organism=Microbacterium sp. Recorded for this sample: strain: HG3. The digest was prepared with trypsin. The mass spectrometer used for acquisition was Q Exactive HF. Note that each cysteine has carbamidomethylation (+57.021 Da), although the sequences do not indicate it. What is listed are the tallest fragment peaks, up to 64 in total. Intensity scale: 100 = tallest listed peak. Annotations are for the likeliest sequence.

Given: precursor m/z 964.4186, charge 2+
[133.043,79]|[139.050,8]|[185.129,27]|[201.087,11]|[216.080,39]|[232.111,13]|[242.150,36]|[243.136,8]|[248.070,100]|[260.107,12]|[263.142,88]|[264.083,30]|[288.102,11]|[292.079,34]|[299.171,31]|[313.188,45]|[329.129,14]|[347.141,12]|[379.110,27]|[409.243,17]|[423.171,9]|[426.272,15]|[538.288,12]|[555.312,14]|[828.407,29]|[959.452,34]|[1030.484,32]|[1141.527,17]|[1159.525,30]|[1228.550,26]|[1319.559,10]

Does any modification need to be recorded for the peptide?
None to report.

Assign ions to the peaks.
int(SC) at 248.07; y2 at 263.14; Imm-C(cam) at 133.04; b3 at 313.19; b2 at 242.15; int(CM) at 292.08; b9 at 959.45; b10 at 1030.48; b11 at 1159.53; int(CM-28) at 264.08; b8 at 828.41; int(LA) at 185.13; int(SCM) at 379.11; b11-18 at 1141.53; b4-17 at 409.24; b4 at 426.27; b5 at 555.31; int(CV-28) at 232.11; b5-17 at 538.29; int(CV) at 260.11; int(AE) at 201.09; b12 at 1319.56; y3 at 423.17; int(LE) at 243.14

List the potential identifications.
QLALEGTDMAECVSCML (confident, 99%)